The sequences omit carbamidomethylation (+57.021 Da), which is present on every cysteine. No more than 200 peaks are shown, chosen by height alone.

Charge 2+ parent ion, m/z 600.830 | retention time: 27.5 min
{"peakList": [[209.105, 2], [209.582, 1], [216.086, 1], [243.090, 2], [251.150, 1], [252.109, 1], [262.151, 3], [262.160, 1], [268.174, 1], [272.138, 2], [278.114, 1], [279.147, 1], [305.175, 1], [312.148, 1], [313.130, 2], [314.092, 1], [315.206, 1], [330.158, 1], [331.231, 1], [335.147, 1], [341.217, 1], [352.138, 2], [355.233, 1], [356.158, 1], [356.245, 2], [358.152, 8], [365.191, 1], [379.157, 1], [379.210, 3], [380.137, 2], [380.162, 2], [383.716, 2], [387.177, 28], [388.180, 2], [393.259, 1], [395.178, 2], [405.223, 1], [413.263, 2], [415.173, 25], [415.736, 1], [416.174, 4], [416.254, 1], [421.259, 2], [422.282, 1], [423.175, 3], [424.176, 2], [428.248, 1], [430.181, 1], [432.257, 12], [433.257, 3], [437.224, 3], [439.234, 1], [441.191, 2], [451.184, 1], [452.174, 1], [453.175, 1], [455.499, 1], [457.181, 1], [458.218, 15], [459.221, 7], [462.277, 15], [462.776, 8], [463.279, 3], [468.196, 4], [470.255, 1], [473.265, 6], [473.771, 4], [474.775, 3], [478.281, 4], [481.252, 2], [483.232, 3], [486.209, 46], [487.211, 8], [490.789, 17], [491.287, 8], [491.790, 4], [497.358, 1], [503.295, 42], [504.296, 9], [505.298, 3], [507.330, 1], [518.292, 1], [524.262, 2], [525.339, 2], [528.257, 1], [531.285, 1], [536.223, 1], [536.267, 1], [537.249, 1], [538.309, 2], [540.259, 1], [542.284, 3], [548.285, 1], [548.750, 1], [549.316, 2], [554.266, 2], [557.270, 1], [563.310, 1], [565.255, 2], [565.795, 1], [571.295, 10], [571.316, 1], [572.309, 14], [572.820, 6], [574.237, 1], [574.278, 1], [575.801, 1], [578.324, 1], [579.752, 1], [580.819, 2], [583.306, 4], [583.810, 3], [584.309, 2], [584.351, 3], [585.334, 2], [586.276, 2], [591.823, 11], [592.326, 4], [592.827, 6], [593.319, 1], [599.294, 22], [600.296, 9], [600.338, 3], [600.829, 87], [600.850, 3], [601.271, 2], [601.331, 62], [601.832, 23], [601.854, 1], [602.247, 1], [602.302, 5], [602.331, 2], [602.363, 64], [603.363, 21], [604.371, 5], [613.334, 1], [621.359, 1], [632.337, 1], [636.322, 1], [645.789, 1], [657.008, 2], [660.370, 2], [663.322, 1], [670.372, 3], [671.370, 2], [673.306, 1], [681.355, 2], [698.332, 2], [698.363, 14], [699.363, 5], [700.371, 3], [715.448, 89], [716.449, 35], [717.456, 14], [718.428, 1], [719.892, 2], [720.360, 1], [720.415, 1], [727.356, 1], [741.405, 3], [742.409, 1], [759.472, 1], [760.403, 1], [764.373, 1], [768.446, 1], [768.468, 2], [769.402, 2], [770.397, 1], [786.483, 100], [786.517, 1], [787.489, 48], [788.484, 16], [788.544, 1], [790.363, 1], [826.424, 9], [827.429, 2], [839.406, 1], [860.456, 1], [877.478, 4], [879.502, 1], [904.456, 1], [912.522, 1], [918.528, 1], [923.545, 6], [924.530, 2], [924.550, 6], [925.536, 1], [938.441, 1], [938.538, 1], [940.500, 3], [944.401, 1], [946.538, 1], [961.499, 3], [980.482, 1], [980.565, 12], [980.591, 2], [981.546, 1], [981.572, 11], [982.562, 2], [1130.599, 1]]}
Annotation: 786.483 = y8; 715.448 = y7; 600.829 = prec++; 601.331 = prec++ iso1; 787.489 = y8 iso1; 486.209 = b5; 503.295 = y5; 716.449 = y7 iso1; 387.177 = a4; 415.173 = b4; 601.832 = prec++ iso2; 490.789 = y10++; 462.277 = y9++; 458.218 = a5; 717.456 = y7 iso2; 698.363 = b7; 980.565 = y10; 432.257 = y4; 981.572 = y10 iso1; 591.823 = prec-H2O++; 504.296 = y5 iso1; 826.424 = b9; 358.152 = int YGH; 462.776 = y9++ iso1; 487.211 = b5 iso1; 491.287 = y10++ iso1; 459.221 = a5 iso1; 923.545 = y9; 924.550 = y9 iso1; 699.363 = b7 iso1; 416.174 = b4 iso1; 468.196 = b5-H2O; 491.790 = y10++ iso2; 592.326 = prec-H2O++ iso1; 433.257 = y4 iso1; 379.210 = int GHAL; 262.151 = y2; 584.351 = y6-H2O; 670.372 = a7; 463.279 = y9++ iso2; 700.371 = b7 iso2; 505.298 = y5 iso2; 741.405 = a8; 209.105 = int HA; 769.402 = b8; 585.334 = y6-NH3; 768.468 = y8-H2O; 827.429 = b9 iso1; 388.180 = a4 iso1; 421.259 = int HALV; 671.370 = a7 iso1; 341.217 = int LVAG; 563.310 = y11-H2O++; 742.409 = a8 iso1; 278.114 = b3; 355.233 = int ALVA; 470.255 = b10++
Best hit: GYGHALVAGISR (0.99)
Monoisotopic mass: 1199.6411 Da | Explained intensity: 69% | Bond coverage: 8 of 11 | Precursor neutral mass: 1199.645 Da | Residues the ladder does not order: G1-Y2, L6-V7, S11-R12

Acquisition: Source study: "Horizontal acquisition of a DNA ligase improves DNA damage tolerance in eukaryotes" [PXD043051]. Sample source (organism): Adineta vaga. Experimental condition: material: whole animal soluble protein extract. Peptides were produced with trypsin as the protease. Note that the instrument was timsTOF Pro.